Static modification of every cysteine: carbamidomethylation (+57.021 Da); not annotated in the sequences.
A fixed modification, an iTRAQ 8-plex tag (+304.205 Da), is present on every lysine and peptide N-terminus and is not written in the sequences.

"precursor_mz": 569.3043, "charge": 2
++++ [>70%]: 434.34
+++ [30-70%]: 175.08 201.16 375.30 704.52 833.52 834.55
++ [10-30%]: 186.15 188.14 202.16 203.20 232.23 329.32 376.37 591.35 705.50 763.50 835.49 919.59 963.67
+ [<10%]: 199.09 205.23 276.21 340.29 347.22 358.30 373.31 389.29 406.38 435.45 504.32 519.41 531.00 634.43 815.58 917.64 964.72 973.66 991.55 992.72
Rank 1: ELSEAER
ID confidence: almost certain
Other candidates: none in contention
Theoretical neutral mass: 1136.5980 Da; Matched intensity: 53%; Cleavages seen: 5 of 6; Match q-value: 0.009; Precursor neutral mass: 1136.594 Da; Residues whose order the peaks leave open: A5-E6
Marked peaks: y1+ = 175.08, y3-NH3+ = 358.30, y3+ = 375.30, y3+ isotope = 376.37, a1+ = 406.38, b1+ = 434.34, b1+ isotope = 435.45, y4+ = 504.32, a2+ = 519.41, y5+ = 591.35, b3+ = 634.43, y6+ = 704.52, y6+ isotope = 705.50, b4+ = 763.50, b6+ = 963.67, b6+ isotope = 964.72

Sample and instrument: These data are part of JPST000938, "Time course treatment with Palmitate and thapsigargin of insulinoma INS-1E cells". Sample source (organism): Rattus rattus. The sample: material: INS-1E insulinoma cells; strain: INS-1E. Proteins were subjected to digestion with trypsin. These are CID spectra acquired on LTQ Orbitrap Velos. Fragments were measured at unit resolution, so match them within 0.5 m/z.